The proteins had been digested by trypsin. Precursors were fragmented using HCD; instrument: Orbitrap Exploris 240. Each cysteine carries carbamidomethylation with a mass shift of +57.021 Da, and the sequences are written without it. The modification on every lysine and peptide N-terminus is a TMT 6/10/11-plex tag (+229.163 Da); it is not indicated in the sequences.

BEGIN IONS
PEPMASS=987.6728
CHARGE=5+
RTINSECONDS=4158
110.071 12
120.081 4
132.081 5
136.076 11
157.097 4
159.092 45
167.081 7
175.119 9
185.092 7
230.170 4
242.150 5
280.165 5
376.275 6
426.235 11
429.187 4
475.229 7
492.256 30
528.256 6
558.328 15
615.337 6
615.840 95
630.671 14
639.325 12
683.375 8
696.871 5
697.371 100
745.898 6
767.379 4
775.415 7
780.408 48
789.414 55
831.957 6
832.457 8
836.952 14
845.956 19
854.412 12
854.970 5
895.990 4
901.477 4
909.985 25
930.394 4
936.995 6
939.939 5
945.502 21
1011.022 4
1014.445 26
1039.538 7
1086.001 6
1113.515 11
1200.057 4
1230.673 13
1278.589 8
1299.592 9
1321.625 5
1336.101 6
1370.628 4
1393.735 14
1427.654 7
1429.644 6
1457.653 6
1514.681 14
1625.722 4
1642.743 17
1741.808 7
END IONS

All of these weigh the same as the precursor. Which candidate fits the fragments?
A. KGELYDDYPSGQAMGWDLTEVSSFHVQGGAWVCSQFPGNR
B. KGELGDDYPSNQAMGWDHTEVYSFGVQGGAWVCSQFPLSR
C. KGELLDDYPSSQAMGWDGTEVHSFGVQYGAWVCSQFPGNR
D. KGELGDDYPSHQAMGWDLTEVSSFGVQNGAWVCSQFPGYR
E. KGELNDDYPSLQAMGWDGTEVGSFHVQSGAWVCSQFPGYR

Selected: E, KGELNDDYPSLQAMGWDGTEVGSFHVQSGAWVCSQFPGYR.

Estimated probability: 0.99
Marked peaks:
* 110.071 = imm(H)
* 120.081 = imm(F)
* 136.076 = imm(Y)
* 157.097 = internal VG
* 159.092 = imm(W)
* 167.081 = internal PS-H2O
* 175.119 = y1
* 185.092 = internal PS
* 230.170 = intact tag
* 242.150 = internal LQ
* 426.235 = internal PSLQ
* 429.187 = internal GSFH
* 475.229 = y4-NH3
* 492.256 = y4
* 558.328 = b6(2+)
* 615.840 = b7(2+)
* 639.325 = y5
* 697.371 = b8(2+)
* 745.898 = b9(2+)
* 767.379 = y6
* 780.408 = b10-H2O(2+)
* 789.414 = b10(2+)
* 836.952 = b11-H2O(2+)
* 845.956 = b11(2+)
* 854.412 = y7
* 901.477 = b12-NH3(2+)
* 909.985 = b12(2+)
* 936.995 = b13-NH3(2+)
* 939.939 = y16(2+)
* 945.502 = b13(2+)
* 1011.022 = b14(2+)
* 1014.445 = y8
* 1039.538 = b15(2+)
* 1113.515 = y9
* 1230.673 = b7
* 1278.589 = y23(2+)
* 1299.592 = y10
* 1336.101 = y24(2+)
* 1370.628 = y11
* 1393.735 = b8
* 1427.654 = y12
* 1457.653 = y26(2+)
* 1514.681 = y13
* 1625.722 = y14-NH3
* 1642.743 = y14
* 1741.808 = y15